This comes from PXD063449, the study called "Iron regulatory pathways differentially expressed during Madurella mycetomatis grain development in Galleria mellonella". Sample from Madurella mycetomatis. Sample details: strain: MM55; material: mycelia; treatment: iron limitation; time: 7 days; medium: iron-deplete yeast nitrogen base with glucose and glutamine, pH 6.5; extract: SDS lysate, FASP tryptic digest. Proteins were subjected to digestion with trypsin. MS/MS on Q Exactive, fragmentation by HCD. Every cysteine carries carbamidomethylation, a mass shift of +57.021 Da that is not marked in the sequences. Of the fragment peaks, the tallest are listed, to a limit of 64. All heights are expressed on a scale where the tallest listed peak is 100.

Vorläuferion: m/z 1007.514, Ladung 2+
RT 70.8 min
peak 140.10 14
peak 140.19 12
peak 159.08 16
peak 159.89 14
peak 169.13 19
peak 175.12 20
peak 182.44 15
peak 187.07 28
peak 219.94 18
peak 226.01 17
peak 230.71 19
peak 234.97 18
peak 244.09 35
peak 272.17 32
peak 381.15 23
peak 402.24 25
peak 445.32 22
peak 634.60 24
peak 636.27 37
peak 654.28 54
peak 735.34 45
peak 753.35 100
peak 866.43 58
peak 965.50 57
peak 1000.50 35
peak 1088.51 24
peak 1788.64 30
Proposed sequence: ENHTTAVLVQDQGAITGIF
Certainty: 0.90
Lower-ranked matches: none
Mods: none
Theoretical neutral mass: 2013.0167 Da
Share of listed intensity explained: 52%
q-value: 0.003
Source protein: Meiotically up-regulated gene 70 protein (MMYC01_205395, A0A175W073)
Precursor neutral mass: 2013.013 Da
Labelled peaks: 159.08 internal TG | 244.09 b2 | 381.15 b3 | 636.27 b6-H2O | 654.28 b6 | 735.34 b7-H2O | 753.35 b7 | 866.43 b8 | 965.50 b9